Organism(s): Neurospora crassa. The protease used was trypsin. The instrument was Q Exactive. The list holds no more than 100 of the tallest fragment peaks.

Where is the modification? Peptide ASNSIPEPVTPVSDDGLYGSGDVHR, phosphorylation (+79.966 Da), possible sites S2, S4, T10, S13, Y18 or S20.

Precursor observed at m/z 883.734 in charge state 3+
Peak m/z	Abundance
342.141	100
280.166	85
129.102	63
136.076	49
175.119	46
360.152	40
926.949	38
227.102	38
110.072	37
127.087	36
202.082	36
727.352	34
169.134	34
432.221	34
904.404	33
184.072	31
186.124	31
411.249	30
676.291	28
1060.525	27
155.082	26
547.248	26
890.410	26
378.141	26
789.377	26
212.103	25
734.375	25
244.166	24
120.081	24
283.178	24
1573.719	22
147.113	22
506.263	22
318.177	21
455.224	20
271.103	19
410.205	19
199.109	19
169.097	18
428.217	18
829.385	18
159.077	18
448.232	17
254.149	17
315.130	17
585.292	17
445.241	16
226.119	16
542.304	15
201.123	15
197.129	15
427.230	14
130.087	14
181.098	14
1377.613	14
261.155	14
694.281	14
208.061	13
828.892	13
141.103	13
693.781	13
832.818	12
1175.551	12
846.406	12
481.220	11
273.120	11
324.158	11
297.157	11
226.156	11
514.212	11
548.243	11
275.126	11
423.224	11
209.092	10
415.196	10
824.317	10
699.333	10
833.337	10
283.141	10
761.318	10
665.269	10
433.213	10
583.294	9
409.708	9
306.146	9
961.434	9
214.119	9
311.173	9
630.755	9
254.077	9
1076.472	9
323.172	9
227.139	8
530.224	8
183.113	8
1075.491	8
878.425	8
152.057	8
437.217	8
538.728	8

Position of the modification: T10. Written out: ASNSIPEPVT(ph)PVSDDGLYGSGDVHR. With the modification on T10 there is a fit to b10 at 1076.472, y13 at 1377.613 and y15 at 1573.719; with it on S13 there is not. The ions b4 at 360.152 and b7 at 699.333 fit T10 and not S4. A modification at T10 accounts for b2 at 159.077, b3 at 273.120 and b4 at 360.152, whereas one at S2 does not.

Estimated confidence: very strong
Ions assigned:
110.07  Imm-H
136.08  Imm-Y
159.08  b2
175.12  y1
184.07  GSG-H2O internal
202.08  GSG internal
273.12  b3
283.14  y5-H2O^2+
306.15  PEP-H2O internal
324.16  PEP internal
342.14  b4-H2O
360.15  b4
378.14  PVT(ph) internal
411.25  y3
423.22  PEPV internal
455.22  b5-H2O
583.29  y5
699.33  b7
727.35  y7
828.89  y16-H3PO4^2+
878.43  b9-NH3
890.41  y8
926.95  y18-H3PO4^2+
1060.53  y10
1076.47  b10
1175.55  y11
1377.61  y13
1573.72  y15